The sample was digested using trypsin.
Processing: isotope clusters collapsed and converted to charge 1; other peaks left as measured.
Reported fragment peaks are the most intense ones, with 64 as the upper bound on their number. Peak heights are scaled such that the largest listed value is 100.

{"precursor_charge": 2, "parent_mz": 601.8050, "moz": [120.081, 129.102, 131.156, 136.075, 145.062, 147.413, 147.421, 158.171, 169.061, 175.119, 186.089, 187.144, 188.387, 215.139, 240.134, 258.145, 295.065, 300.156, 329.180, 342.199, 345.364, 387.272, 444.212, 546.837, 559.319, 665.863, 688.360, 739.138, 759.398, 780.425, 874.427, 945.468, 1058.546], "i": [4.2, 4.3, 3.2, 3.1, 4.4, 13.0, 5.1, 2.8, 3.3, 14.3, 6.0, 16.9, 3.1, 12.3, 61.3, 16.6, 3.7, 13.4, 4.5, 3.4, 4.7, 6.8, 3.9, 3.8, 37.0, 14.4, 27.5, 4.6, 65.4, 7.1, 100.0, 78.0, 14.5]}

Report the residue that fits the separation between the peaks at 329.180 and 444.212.
The peaks are 115.032 apart, matching aspartate (D) with residue mass 115.027.

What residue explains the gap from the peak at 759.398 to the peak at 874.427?
Peak-to-peak difference 115.029; matches aspartate (D), residue mass 115.027.

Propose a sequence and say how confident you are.
[Carbamyl]-TLADAEGDVLR (90%)

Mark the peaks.
175.119 y1, 387.272 y3, 559.319 y5, 688.360 y6, 759.398 y7, 874.427 y8, 945.468 y9, 1058.546 y10, 145.062 b1, 258.145 b2, 329.180 b3, 444.212 b4, 240.134 b2-H2O, 300.156 internal LAD